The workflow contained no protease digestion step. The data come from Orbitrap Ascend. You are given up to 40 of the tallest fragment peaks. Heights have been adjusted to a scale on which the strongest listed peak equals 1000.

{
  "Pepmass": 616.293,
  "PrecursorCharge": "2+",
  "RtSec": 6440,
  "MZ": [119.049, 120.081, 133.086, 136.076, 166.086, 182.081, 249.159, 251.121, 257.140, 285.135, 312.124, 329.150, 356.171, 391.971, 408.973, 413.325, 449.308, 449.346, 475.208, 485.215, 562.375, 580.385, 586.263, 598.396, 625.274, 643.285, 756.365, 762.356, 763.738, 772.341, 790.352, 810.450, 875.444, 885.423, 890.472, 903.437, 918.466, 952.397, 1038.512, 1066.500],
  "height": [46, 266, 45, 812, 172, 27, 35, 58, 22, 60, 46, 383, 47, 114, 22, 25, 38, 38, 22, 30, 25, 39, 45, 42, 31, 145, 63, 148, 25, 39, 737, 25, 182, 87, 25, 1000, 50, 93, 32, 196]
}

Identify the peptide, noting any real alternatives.
1. FHAETGFIYF | 99%

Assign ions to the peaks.
* 120.081 = immonium F
* 136.076 = immonium Y
* 166.086 = y1
* 257.140 = a2
* 285.135 = b2
* 329.150 = y2
* 356.171 = b3
* 485.215 = b4
* 586.263 = b5
* 625.274 = b6-H2O
* 643.285 = b6
* 762.356 = a7
* 772.341 = b7-H2O
* 790.352 = b7
* 875.444 = a8
* 885.423 = b8-H2O
* 903.437 = b8
* 1038.512 = a9
* 1066.500 = b9

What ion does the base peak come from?
The peak at m/z 903.437 belongs to b8, i.e. the first 8 residues (FHAETGFI), charge 1+.

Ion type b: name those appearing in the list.
b2, b3, b4, b5, b6, b7, b8 and b9.

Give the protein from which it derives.
Prolow-density lipoprotein receptor-related protein 1 (LRP1, Q07954), residues 566 to 575.

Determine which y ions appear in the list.
y1 and y2.